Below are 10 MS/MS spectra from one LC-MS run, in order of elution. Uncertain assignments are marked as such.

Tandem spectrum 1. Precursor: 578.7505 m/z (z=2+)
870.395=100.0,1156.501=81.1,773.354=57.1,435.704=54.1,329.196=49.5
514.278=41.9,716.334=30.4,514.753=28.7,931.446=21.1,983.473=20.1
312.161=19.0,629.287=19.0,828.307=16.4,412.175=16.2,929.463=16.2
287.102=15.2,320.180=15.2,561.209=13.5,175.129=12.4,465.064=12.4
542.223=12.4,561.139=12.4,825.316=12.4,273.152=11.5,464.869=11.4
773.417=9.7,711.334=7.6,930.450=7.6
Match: DGNPGSDGQPGR
Conf.: 90%
Ion assignments: 329.196 (y3), 514.278 (y5), 716.334 (y7), 773.354 (y8), 870.395 (y9), 435.704 (y9 2+), 287.102 (b3), 828.307 (b9), 312.161 (y3-NH3), 1156.501 (parent), 542.223 (internal-PGSDGQ)

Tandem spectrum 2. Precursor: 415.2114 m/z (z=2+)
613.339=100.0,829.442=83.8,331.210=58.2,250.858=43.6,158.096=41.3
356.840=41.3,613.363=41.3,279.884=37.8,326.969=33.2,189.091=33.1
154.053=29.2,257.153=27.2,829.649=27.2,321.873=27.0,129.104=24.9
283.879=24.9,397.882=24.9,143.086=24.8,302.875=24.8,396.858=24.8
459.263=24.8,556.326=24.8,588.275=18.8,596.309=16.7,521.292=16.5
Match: unknown

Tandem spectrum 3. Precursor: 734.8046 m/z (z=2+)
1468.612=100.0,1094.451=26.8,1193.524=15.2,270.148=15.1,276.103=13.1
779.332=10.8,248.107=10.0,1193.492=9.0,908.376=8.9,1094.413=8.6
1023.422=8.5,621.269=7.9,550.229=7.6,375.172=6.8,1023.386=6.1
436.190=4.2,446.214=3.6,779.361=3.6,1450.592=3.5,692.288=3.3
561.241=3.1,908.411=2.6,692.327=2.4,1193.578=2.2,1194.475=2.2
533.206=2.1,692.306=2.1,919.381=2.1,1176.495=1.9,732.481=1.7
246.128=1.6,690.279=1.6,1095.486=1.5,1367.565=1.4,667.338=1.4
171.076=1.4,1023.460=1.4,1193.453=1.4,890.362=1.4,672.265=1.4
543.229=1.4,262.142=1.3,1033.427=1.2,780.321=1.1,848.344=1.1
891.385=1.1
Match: TC[+71.0371]VADESAANC[+71.0371]DK
Conf.: 90%
Ion assignments: 262.142 (y2), 436.190 (y3), 550.229 (y4), 621.269 (y5), 692.306 (y6), 779.332 (y7), 908.376 (y8), 1023.422 (y9), 1094.451 (y10), 1193.524 (y11), 1367.565 (y12), 276.103 (b2), 375.172 (b3), 446.214 (b4), 561.241 (b5), 690.279 (b6), 848.344 (b8), 919.381 (b9), 1033.427 (b10), 533.206 (y4-NH3), 890.362 (y8-H2O), 1176.495 (y11-NH3), 543.229 (b5-H2O), 672.265 (b6-H2O), 248.107 (a2), 1468.612 (parent)

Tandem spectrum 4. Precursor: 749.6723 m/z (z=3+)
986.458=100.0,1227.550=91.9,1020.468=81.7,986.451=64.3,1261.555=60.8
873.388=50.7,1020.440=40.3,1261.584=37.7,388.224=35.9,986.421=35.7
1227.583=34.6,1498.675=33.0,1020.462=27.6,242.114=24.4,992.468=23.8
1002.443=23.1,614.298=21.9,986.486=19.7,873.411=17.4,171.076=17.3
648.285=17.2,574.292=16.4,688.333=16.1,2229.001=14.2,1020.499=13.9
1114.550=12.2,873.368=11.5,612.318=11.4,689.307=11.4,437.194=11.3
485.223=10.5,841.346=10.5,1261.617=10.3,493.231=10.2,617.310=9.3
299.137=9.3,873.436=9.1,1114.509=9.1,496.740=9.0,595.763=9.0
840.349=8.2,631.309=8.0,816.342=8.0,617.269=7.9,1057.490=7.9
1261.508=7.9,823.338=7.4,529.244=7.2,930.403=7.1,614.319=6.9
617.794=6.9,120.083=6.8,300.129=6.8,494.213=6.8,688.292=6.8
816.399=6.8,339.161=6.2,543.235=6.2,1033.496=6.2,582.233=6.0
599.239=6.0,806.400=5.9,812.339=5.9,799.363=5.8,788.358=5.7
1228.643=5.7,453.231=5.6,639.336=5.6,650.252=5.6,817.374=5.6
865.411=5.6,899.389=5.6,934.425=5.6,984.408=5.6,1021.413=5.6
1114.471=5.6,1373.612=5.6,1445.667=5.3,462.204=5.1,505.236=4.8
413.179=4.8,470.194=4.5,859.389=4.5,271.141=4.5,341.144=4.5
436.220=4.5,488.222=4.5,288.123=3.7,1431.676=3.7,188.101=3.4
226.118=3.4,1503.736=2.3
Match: unidentified

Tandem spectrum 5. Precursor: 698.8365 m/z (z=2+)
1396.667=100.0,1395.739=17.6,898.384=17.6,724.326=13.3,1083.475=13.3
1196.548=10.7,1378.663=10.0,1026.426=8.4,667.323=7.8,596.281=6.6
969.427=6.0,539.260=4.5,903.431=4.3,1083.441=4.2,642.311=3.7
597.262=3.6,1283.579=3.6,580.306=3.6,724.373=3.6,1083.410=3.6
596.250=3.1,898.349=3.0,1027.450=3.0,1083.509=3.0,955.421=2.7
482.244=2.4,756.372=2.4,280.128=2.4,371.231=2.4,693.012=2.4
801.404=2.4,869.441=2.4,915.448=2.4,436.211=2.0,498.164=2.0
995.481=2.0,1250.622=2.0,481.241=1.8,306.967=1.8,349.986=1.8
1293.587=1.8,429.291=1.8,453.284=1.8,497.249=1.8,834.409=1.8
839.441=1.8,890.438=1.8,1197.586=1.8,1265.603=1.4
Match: ISLGGAC[+71.0371]GAGGYGSR
Conf.: 90%
Ion assignments: 482.244 (y4), 539.260 (y5), 596.281 (y6), 667.323 (y7), 724.326 (y8), 898.384 (y9), 969.427 (y10), 1026.426 (y11), 1083.475 (y12), 1196.548 (y13), 1283.579 (y14), 371.231 (b4), 801.404 (b9), 915.448 (b11), 1396.667 (parent)

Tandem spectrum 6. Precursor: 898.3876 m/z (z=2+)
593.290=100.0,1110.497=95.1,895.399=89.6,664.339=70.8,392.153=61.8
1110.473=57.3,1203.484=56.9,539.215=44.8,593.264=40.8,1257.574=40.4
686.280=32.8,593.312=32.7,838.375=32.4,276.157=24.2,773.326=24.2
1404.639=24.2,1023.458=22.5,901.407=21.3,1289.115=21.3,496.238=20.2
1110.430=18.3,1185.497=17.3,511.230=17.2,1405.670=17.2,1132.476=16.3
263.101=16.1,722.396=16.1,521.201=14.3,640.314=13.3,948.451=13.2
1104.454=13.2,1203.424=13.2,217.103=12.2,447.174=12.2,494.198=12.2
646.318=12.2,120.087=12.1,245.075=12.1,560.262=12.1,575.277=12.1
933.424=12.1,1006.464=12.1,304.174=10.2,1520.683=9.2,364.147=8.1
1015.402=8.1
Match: FDEFFSQGC[+71.0371]APGYEK
Conf.: 90%
Ion assignments: 276.157 (y2), 496.238 (y4), 593.290 (y5), 664.339 (y6), 838.375 (y7), 895.399 (y8), 1023.458 (y9), 1110.497 (y10), 1257.574 (y11), 1404.639 (y12), 263.101 (b2), 539.215 (b4), 686.280 (b5), 773.326 (b6), 1203.484 (b10), 575.277 (y5-H2O), 646.318 (y6-H2O), 521.201 (b4-H2O), 364.147 (a3)

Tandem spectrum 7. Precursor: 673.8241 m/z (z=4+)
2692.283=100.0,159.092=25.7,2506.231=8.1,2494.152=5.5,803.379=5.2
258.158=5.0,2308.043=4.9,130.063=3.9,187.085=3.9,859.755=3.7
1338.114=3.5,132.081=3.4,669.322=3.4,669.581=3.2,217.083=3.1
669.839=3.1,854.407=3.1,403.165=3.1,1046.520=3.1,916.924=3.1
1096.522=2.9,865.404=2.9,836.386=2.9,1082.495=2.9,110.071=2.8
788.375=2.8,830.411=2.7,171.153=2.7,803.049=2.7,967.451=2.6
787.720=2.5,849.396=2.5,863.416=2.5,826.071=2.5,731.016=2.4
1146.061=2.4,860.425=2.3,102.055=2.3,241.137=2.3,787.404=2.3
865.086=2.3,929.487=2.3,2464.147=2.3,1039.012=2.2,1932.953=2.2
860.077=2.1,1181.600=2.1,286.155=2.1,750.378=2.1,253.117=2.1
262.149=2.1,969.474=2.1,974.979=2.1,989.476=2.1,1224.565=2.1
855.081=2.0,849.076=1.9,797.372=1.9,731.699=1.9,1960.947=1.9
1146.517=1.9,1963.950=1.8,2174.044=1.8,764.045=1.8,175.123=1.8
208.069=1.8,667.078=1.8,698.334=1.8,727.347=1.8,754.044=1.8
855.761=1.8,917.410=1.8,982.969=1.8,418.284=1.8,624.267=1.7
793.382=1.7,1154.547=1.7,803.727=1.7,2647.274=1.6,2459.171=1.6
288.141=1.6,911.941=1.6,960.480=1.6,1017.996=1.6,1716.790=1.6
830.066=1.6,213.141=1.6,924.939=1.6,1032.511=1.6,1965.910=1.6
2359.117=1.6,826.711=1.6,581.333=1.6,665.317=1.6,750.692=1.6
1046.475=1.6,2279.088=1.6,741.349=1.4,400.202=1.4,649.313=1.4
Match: no peptide assigned

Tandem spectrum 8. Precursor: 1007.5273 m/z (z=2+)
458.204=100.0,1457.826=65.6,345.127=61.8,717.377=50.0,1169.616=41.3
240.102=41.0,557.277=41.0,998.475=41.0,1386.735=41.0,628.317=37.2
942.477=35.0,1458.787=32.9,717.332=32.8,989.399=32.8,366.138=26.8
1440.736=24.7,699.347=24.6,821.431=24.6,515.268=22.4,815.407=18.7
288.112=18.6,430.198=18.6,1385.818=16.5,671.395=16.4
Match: [+42.0106]-AC[+71.0371]GLVASNLNLKPGEC[+71.0371]LK
Conf.: 90%
Ion assignments: 1386.735 (y12), 345.127 (b3), 458.204 (b4), 557.277 (b5), 628.317 (b6), 942.477 (b9), 1169.616 (b11), 699.347 (y6-H2O), 1440.736 (y13-NH3), 717.377 (b14-H2O 2+)

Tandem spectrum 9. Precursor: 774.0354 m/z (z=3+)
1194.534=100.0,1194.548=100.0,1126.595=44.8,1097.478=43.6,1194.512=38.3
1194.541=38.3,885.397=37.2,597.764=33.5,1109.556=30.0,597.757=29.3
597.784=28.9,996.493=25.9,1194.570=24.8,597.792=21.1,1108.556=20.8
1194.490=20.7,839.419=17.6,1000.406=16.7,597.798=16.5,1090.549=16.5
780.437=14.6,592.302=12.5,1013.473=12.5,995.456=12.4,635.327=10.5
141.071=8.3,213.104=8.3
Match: LDGNPLTQSSLPPDMYEC[+71.0371]LR
Conf.: 90%
Ion assignments: 885.397 (y6), 1000.406 (y7), 1097.478 (y8), 1194.534 (y9), 597.764 (y9 2+), 839.419 (b8), 1013.473 (b10), 1126.595 (b11), 592.302 (b6-H2O), 1108.556 (b11-H2O), 1109.556 (b11-NH3)

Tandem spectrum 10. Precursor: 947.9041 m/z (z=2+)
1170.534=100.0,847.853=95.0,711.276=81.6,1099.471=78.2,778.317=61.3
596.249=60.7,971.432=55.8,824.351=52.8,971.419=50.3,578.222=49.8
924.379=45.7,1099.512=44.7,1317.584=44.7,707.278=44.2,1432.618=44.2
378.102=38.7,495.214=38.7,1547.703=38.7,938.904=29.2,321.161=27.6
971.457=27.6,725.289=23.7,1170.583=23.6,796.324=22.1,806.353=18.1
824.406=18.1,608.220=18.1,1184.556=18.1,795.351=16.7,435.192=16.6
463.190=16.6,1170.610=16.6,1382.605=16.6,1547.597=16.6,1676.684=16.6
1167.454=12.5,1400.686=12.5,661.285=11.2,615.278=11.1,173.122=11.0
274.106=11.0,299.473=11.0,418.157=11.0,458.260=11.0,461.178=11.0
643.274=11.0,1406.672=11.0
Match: TVM[+15.9949]DDFAQFLDTC[+71.0371]C[+71.0371]K
Conf.: 90%
Ion assignments: 321.161 (y2), 495.214 (y3), 596.249 (y4), 711.276 (y5), 824.351 (y6), 971.432 (y7), 1099.471 (y8), 1170.534 (y9), 1317.584 (y10), 1432.618 (y11), 847.853 (y13 2+), 463.190 (b4), 578.222 (b5), 725.289 (b6), 796.324 (b7), 924.379 (b8), 806.353 (y6-H2O), 1676.684 (y13-H2O), 661.285 (b6-CH4SO), 707.278 (b6-H2O), 778.317 (b7-H2O), 1382.605 (b12-H2O), 435.192 (a4), 938.904 (parent-H2O 2+)

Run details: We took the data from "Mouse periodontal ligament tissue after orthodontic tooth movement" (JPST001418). Taxonomy: Mus musculus. The sample: strain: C57BL/6J; material: periodontal ligament, mesial side (compression); treatment: none (contralateral control molar); time: 14 days. The protease used was trypsin. The instrument in this experiment was TripleTOF 5600.